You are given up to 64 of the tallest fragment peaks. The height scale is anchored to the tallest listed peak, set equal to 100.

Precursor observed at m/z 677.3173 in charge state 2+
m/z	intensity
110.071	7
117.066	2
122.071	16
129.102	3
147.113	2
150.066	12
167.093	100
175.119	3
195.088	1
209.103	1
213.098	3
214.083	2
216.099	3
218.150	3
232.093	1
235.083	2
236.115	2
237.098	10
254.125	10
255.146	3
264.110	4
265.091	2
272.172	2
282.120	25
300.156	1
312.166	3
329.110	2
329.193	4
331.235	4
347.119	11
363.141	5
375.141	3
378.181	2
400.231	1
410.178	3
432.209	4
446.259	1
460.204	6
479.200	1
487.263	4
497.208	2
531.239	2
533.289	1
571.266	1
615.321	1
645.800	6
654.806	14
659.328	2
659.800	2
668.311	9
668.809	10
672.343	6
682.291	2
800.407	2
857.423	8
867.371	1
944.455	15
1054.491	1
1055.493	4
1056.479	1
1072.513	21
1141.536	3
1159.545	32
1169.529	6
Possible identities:
1) H(cam)SQSGQGQSAGPR: 55%
2) (cam)-HSQSGQGQSAGPR: 35%
Protein: Filaggrin (FLG, P20930) | Precursor neutral mass: 1352.620 Da
Fragment annotation (best match): 167.093: a1, 1159.545: y12, 282.120: b2, 1072.513: y11, 944.455: y10, 668.809: parent-NH3++, 254.125: a2, 668.311: parent-H2O++, 857.423: y9, 110.071: imm(H), 672.343: y7, 264.110: b2-H2O, 329.193: y3, 1055.493: y11-NH3, 487.263: y5, 255.146: y2-NH3, 175.119: y1, 410.178: b3, 312.166: y3-NH3, 1141.536: y12-H2O, 216.099: int(SQ), 682.291: b6, 272.172: y2, 497.208: b4, 800.407: y8, 400.231: y4, 615.321: y6, 867.371: b8, 479.200: b4-H2O, 571.266: y12-H2O++

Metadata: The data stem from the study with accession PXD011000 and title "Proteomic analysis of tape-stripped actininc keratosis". The biological material was derived from Homo sapiens. The sample: material: skin stratum corneum (tape strip); clinical group: actinic keratosis lesion. Cleavage enzyme: trypsin. For these measurements the instrument was Q Exactive and fragmentation was done by HCD.